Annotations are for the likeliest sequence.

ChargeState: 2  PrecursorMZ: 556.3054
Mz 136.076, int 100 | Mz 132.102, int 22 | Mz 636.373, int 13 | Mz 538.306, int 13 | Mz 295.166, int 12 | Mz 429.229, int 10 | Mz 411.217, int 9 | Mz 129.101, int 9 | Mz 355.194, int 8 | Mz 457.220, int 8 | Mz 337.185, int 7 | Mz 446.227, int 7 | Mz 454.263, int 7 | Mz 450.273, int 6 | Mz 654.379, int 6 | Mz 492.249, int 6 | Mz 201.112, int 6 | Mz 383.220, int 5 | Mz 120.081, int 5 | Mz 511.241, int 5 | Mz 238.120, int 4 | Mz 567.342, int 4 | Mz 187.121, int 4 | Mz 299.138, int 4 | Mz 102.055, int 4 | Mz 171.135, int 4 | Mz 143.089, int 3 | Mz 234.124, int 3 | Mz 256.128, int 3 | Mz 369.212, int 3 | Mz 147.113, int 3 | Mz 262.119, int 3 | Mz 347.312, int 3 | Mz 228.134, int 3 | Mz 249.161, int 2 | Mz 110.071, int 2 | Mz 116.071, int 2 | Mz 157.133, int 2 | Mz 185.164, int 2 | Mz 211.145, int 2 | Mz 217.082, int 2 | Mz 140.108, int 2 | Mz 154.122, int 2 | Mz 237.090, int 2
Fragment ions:
132.102: y1 +L
295.166: y2 +Y
211.145: b2 +LP
369.212: b4 +AS
567.342: b6 +VV
654.379: b7 +S
450.273: b5-H2O
636.373: b7-H2O
238.120: internal PAS-H2O
256.128: internal PAS
355.194: internal PASV
454.263: internal PASVV
136.076: imm Y
Proposed peptide: LPASVVSYYL [99%]
Modifications: none
Chemical formula: C54H82N10O15
Calculated mass: 1110.5961 Da
Error: +0.1 ppm
Cleavages seen: 6 of 9

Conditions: Digestion was done with trypsin.